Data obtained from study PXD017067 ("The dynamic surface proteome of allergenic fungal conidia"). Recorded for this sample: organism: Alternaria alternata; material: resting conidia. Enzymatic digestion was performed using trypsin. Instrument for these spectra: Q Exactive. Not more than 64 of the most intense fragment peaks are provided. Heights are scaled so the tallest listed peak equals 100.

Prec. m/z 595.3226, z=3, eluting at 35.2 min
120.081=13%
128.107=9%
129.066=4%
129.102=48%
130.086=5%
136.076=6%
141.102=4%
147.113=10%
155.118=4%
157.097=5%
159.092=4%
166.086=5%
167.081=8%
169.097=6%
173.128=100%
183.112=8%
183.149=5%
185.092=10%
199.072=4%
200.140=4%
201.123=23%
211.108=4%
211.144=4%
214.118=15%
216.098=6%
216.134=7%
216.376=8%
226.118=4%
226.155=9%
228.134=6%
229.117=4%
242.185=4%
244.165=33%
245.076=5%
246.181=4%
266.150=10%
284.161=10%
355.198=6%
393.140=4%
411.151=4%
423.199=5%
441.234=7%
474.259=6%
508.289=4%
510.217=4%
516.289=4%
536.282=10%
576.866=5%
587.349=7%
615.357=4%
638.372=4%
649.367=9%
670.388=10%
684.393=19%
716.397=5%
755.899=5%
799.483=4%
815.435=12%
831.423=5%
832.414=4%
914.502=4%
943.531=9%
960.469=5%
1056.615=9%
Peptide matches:
1. TVEDPSVLKMPLTEPK	99%
Mods: none
Elemental formula: C79H134N18O26S
Calculated monoisotopic mass: 1782.9437 Da
Precursor error: +1.3 ppm
Intensity explained: 65%
Backbone bonds with an ion: 10 of 15
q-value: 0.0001
Observed mass: 1782.946 Da
What each peak is: y1-H2O (129.102) | y1-NH3 (130.086) | y1 (147.113) | PS-CO internal (157.097) | PS-H2O internal (167.081) | a2 (173.128) | b2-H2O (183.112) | PL-CO internal (183.149) | PS internal (185.092) | b2 (201.123) | PL internal (211.144) | y2-H2O (226.155) | y4-NH3^2 (229.117) | LK internal (242.185) | y2 (244.165) | ED internal (245.076) | PSV-H2O internal (266.150) | PSV internal (284.161) | y3-H2O (355.198) | PLTE internal (441.234) | y4 (474.259) | y5 (587.349) | y12^2 (670.388) | y6 (684.393) | y7 (815.435) | y8 (943.531) | y9 (1056.615)